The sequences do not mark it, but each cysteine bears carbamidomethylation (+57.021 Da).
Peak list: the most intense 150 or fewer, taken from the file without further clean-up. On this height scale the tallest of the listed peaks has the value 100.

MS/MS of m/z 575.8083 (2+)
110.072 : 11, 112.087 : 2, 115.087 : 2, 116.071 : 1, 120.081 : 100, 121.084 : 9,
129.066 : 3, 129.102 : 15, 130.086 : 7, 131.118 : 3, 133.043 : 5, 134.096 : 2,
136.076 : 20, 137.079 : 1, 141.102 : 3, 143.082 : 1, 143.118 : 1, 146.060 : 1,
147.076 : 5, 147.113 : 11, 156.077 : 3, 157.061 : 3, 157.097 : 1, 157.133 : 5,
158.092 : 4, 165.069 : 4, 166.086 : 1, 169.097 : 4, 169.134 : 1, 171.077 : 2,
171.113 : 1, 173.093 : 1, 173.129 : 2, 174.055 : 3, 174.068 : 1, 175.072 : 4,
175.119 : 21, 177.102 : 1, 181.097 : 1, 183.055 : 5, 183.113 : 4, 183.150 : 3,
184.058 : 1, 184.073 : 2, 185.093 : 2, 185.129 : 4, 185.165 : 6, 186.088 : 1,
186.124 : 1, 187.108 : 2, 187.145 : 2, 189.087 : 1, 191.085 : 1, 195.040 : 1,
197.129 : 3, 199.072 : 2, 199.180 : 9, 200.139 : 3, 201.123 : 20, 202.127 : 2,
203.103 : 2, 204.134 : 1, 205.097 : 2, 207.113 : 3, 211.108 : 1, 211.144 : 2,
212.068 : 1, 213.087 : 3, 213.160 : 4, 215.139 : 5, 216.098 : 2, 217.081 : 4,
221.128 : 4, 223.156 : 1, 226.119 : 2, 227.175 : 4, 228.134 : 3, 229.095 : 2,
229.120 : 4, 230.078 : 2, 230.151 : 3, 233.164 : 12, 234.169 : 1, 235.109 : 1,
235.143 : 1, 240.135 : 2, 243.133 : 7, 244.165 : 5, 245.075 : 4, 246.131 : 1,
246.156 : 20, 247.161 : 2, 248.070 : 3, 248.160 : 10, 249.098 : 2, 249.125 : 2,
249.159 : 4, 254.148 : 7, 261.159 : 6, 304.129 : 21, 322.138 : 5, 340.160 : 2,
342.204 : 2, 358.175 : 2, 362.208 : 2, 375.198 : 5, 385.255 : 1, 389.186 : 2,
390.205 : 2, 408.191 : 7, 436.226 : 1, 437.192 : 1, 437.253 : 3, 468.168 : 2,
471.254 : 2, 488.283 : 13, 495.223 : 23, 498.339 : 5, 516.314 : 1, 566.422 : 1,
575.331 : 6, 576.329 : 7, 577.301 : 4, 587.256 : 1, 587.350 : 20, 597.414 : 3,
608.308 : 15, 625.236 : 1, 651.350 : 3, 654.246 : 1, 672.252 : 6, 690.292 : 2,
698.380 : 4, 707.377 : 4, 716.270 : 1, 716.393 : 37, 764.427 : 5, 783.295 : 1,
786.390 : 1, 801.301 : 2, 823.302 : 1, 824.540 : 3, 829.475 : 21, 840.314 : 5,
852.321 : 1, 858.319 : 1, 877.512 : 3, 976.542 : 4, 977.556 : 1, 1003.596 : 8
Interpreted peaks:
* 120.08 = imm. F
* 716.39 = y6
* 175.12 = y1
* 304.13 = b3-H2O
* 829.48 = y7
* 587.35 = y5
* 246.16 = y2
* 201.12 = int EV-CO
* 488.28 = y4
* 233.16 = int FL-CO
* 121.08 = imm. F M+1
* 243.13 = int LE
* 185.17 = int VL-CO
* 261.16 = int FL
* 147.08 = a2
* 375.20 = y3
* 322.14 = b3
* 215.14 = int LE-CO
* 229.12 = int EV
* 158.09 = y1-NH3
* 698.38 = y6-H2O
* 213.16 = int VL
* 976.54 = y8
* 175.07 = b2
* 207.11 = int SF-CO
* 157.06 = b2-H2O
* 112.09 = imm. R-NH3
* 342.20 = int LEV
* 471.25 = y4-NH3
* 202.13 = int EV-CO M+1
* 390.21 = int FLE
* 247.16 = y2 M+1
* 358.18 = y3-NH3
* 235.11 = int SF
* 234.17 = int FL-CO M+1
* 211.11 = int EV-H2O
Sequence: SSFLEVLEAR (confidence 0.99)
Elemental formula: C51H83N13O17
Monoisotopic mass: 1149.6030 Da
Share of listed intensity explained: 50%
Bond coverage: 8 of 9
From protein: SFRICE_002207 (LOC118272693, A0A2H1W863)
Measured neutral mass: 1149.602 Da
Peptide ends: one end was not made by the enzyme
Stretches of unproven order: none

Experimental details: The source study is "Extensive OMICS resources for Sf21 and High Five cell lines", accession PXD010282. Species listed for the study: Spodoptera frugiperda and Trichoplusia ni. Sample conditions: strain: Sf21; material: cells; extract: tryptic peptides, high pH reversed-phase prefractionated; method: MaxQuant Andromeda peak list, HCD FTMS. The digestion used trypsin. Fragment m/z values are singly charged equivalents where a charge could be assigned, and as recorded otherwise.